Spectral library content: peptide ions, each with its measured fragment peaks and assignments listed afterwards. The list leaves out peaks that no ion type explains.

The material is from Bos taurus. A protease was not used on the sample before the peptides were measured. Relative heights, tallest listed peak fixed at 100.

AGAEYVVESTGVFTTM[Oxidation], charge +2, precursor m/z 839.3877
101.071 [25%] a2;
102.054 [18%] imm. E;
120.080 [85%] imm. F;
136.075 [58%] imm. Y;
166.053 [89%] y1;
249.089 [17%] y2-18;
267.100 [100%] y2;
329.144 [23%] b4;
368.146 [65%] y3;
464.213 [18%] a5;
492.208 [42%] b5;
497.204 [17%] y4-18;
515.214 [80%] y4;
563.280 [31%] a6;
591.274 [93%] b6;
671.303 [20%] y6;
690.345 [47%] b7;
819.391 [37%] b8;
859.384 [38%] y8;
988.427 [19%] y9;
989.460 [38%] b10-18;
1064.488 [24%] b11;
1087.497 [26%] y10;
1163.555 [73%] b12;
1393.651 [17%] b14-18
Confidence: confident

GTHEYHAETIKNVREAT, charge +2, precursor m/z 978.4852
425.176 [2%] b4;
588.240 [2%] b5;
725.298 [1%] b6;
796.334 [1%] b7;
817.450 [1%] y7;
1031.581 [2%] y9;
1160.623 [2%] y10;
1231.660 [4%] y11;
1368.718 [5%] y12;
1531.781 [4%] y13;
1660.822 [2%] y14;
1797.883 [4%] y15;
1836.895 [2%] b16;
1955.950 [100%] p
Confidence: confident

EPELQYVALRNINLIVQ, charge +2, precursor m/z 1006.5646
130.049 [9%] y1-17;
147.075 [26%] y1;
227.102 [7%] b2;
246.144 [37%] y2;
338.133 [15%] b3-18;
451.217 [10%] b4-18;
468.244 [7%] internal PELQ;
579.276 [19%] b5-18;
742.339 [15%] b6-18;
762.401 [7%] b13-17^2;
841.409 [8%] b7-18;
884.504 [12%] y15-18^2;
969.581 [7%] y8;
1153.700 [30%] y10;
1252.770 [19%] y11;
1295.662 [13%] b11-18;
1415.832 [27%] y12;
1522.798 [15%] b13-18;
1540.807 [61%] b13;
1543.887 [25%] y13;
1635.874 [100%] b14-18;
1653.887 [95%] b14;
1738.971 [9%] a15;
1748.965 [27%] b15-18;
1766.976 [41%] b15
Confidence: confident